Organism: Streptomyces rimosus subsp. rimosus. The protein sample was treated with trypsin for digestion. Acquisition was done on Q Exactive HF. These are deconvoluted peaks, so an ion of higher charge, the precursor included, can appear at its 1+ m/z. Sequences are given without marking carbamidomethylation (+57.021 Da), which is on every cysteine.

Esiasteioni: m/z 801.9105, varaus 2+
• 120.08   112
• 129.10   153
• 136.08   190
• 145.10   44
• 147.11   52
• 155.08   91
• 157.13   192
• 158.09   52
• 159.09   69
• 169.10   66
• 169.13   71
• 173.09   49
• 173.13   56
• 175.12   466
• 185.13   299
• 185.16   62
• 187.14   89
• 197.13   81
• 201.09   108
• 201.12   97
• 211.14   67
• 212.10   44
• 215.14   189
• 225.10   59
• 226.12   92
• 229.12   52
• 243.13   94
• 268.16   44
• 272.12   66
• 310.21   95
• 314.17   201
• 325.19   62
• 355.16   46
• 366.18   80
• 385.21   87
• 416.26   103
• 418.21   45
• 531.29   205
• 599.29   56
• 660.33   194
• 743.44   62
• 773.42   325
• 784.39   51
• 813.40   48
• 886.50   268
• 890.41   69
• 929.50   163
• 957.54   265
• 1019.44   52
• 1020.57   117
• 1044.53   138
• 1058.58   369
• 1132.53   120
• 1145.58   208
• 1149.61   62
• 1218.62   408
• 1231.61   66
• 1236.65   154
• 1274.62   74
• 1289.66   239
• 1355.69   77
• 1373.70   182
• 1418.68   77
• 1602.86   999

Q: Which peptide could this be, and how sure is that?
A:
- LAEACTALLELQDR 0.99

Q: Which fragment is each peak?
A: y1 (175.12), y10 (1218.62), y9 (1058.58), y6 (773.42), b2 (185.13), y7 (886.50), y8 (957.54), y11 (1289.66), y4 (531.29), b3 (314.17), y5 (660.33), a2 (157.13), LE-CO internal (215.14), AE internal (201.09), LE internal (243.13), TA-H2O internal (155.08), b4 (385.21), AEA internal (272.12), y1-NH3 (158.09), TA internal (173.09), y3 (418.21), TA-CO internal (145.10)

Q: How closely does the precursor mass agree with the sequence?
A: Taking 801.9114 as the calculated m/z, the error equals -1.2 ppm.